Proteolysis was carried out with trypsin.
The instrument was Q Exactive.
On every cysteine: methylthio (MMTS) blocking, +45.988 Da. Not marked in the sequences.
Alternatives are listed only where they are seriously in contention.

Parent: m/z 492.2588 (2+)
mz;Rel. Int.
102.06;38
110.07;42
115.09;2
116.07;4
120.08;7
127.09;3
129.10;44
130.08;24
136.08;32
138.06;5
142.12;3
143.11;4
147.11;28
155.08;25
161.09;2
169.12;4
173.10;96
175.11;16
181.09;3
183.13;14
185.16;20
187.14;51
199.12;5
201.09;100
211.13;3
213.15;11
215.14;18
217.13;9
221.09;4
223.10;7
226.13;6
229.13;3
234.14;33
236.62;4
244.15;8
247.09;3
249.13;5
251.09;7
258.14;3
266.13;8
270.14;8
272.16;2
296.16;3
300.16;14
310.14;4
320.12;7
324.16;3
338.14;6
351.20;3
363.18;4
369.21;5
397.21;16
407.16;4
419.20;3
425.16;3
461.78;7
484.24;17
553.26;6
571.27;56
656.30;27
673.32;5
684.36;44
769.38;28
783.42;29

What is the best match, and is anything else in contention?
#1 AEVISSYSK (90%)

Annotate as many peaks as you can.
Imm-E 102.06; Imm-Y 136.08; b2 201.09; y2 234.14; a3 272.16; int SSY-18 320.12; int SSY 338.14; y3 397.21; int SSYS 425.16; y4 484.24; y5-18 553.26; y5 571.27; y6 684.36; y7 783.42

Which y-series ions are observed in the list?
y2, y3, y4, y5, y6 and y7.